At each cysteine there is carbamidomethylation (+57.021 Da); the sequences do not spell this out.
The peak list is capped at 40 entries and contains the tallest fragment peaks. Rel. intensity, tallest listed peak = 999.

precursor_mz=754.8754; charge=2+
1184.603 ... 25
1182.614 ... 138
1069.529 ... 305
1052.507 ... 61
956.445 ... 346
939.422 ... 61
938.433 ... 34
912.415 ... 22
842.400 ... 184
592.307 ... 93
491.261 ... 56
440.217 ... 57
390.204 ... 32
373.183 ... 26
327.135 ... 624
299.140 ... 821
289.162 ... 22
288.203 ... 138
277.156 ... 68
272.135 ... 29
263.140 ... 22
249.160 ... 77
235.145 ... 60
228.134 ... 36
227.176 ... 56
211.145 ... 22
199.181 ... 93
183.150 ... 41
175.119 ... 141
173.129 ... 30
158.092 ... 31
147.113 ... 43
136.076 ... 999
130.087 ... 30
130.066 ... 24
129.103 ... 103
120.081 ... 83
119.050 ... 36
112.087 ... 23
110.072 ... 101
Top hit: YYILNSYTTTNR (secure)
PTMs: none | Elemental formula: C68H101N17O22 | Share of listed intensity explained: 84% | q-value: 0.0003 | Organism: Nitrospira moscoviensis | Residues the ladder does not order: S6-Y7
Matched peaks:
m/z 136.076: Y immonium
m/z 299.140: a2
m/z 327.135: b2
m/z 956.445: y8
m/z 1069.529: y9
m/z 842.400: y7
m/z 175.119: y1
m/z 1182.614: y10
m/z 199.181: internal IL-CO
m/z 592.307: y5
m/z 249.160: internal YI-CO
m/z 277.156: internal YI
m/z 939.422: y8-NH3
m/z 1052.507: y9-NH3
m/z 440.217: b3
m/z 227.176: internal IL
m/z 491.261: y4
m/z 228.134: internal LN
m/z 938.433: y8-H2O
m/z 158.092: y1-NH3
m/z 272.135: y2-NH3
m/z 373.183: y3-NH3
m/z 112.087: R-NH3 immonium
m/z 289.162: y2

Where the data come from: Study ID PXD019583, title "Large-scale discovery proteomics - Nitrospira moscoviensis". Sample source (organism): Nitrospira moscoviensis. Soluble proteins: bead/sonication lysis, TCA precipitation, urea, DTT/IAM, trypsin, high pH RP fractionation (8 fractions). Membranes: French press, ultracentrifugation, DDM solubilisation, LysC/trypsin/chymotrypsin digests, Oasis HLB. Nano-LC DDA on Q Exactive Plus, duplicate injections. Conditions of this sample: strain: M-1; genome: NZ_CP011801.1; material: cells; medium: NOB mineral salts medium with nitrite; setting: membrane bioreactor, steady state; extract: membrane protein fraction (DDM solubilised). Digestion was done with trypsin.